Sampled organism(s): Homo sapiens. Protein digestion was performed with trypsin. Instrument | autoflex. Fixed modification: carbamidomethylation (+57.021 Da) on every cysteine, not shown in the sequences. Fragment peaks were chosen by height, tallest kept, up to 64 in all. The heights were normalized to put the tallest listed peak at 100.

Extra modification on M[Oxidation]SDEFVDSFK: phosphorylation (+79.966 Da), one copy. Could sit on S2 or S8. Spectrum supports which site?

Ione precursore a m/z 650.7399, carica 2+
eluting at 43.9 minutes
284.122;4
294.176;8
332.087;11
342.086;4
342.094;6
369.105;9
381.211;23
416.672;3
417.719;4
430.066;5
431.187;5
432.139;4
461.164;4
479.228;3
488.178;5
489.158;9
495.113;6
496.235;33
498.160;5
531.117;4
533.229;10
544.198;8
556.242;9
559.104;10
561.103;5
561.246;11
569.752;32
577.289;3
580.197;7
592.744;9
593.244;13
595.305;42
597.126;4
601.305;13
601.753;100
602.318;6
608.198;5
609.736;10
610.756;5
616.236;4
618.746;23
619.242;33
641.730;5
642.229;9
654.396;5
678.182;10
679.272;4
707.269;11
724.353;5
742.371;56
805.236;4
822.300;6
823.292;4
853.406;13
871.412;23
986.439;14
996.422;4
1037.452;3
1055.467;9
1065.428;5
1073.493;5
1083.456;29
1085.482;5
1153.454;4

The peptide is M[Oxidation]S[Phospho]DEFVDSFK, with the modification on S2. A modification at S2 accounts for y4 at 496.235, y5 at 595.305 and y6 at 742.371, whereas one at S8 does not.

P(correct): 0.99
Peak identities:
mz,ion
601.753,parent-H3PO4^2
742.371,y6
595.305,y5
496.235,y4
381.211,y3
871.412,y7
986.439,y8
853.406,y7-H2O
707.269,b6-H3PO4
332.087,b3-H3PO4
559.104,b4
1055.467,y9-H3PO4
642.229,parent-NH3^2
294.176,y2
822.300,b7-H3PO4
641.730,parent-H2O^2
724.353,y6-H2O
608.198,b5-H3PO4
430.066,b3
805.236,b6
577.289,y5-H2O